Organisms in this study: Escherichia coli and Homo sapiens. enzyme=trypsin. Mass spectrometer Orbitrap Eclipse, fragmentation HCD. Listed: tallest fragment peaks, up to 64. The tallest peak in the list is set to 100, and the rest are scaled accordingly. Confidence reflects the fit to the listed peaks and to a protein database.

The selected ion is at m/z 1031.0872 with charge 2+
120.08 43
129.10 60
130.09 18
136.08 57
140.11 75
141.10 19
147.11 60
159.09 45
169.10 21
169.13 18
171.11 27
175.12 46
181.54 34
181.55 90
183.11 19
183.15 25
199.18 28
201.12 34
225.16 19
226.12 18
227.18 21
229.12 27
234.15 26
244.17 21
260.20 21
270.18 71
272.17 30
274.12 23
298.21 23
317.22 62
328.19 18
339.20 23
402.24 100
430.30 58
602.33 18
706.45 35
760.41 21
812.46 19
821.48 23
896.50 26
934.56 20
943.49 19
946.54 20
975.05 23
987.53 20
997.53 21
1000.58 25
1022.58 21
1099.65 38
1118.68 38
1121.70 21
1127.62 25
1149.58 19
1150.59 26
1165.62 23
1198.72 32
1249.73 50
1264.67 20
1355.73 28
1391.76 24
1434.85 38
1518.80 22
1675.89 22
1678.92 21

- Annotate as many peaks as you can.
  - y1 +K, 147.11
- y2 +L, 260.20
- y3 +G, 317.22
- y4 +L, 430.30
- y6 +YI, 706.45
- y7 +D, 821.48
- y8 +L, 934.56
- y9 +K[+56.0262], 1118.68
- y10 +M, 1249.73
- y12 +GK, 1434.85
- y14 +DE, 1678.92
- y15 2+ +L, 896.50
- b2 +IG, 171.11
- b3 +V, 270.18
- b8, 812.46
- b9 +M, 943.49
- b10 +K[+56.0262], 1127.62
- b12 +LD, 1355.73
- b13 +Y, 1518.80
- y1-H2O, 129.10
- y1-NH3, 130.09
- parent-NH3 2+, 1022.58
- VLD internal, 328.19
- imm(Y), 136.08

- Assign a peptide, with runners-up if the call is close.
  IGVLDEGKMK[+56.0262]LDYILGLK - fairly high, 90%